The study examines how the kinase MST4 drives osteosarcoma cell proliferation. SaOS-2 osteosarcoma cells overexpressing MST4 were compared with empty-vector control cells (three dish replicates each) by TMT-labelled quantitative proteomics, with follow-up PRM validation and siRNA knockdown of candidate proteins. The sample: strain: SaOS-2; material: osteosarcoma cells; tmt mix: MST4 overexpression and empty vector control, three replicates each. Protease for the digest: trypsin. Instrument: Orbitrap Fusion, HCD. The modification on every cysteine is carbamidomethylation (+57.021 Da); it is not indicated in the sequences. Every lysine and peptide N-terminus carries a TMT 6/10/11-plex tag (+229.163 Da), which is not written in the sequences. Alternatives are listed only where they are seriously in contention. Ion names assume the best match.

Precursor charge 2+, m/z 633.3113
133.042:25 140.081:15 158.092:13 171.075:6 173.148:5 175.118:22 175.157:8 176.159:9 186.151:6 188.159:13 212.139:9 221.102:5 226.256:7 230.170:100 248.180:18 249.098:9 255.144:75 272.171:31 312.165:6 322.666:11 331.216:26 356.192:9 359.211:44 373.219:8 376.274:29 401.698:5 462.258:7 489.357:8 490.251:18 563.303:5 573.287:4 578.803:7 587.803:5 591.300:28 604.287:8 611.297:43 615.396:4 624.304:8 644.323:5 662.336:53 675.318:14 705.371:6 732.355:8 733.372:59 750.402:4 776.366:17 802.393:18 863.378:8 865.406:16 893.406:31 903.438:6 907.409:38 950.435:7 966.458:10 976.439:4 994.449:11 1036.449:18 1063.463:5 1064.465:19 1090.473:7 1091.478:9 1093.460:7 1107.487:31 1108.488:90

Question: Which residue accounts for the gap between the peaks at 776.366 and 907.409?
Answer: The step is 131.043; methionine (M) has residue mass 131.040 and matches it.

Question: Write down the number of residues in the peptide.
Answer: Its length is 9 residues.

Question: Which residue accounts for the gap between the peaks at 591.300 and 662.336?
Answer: The distance between the peaks is 71.036, which fits the residue mass of alanine (A), 71.037.

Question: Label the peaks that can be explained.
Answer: 175.12 y1 +R; 272.17 y2 +P; 373.22 y3 +T; 604.29 y5 +AC; 675.32 y6 +A; 776.37 y7 +T; 907.41 y8 +M; 359.21 b1 +E; 490.25 b2 +M; 591.30 b3 +T; 662.34 b4 +A; 733.37 b5 +A; 893.41 b6 +C; 994.45 b7 +T; 158.09 y1-NH3; 255.14 y2-NH3; 356.19 y3-NH3; 573.29 b3-H2O; 644.32 b4-H2O; 976.44 b7-H2O; 331.22 a1; 462.26 a2; 563.30 a3; 865.41 a6; 966.46 a7; 624.30 precursor-H2O^2+; 133.04 imm. C(cam); 230.17 cleaved tag

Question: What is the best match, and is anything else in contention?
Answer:
1. EMTAACTPR (prob. 0.99)

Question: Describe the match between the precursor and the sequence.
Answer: By calculation the m/z is 633.3126, which means an error of -2.1 ppm.

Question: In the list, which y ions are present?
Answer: y1, y2, y3, y5, y6, y7 and y8.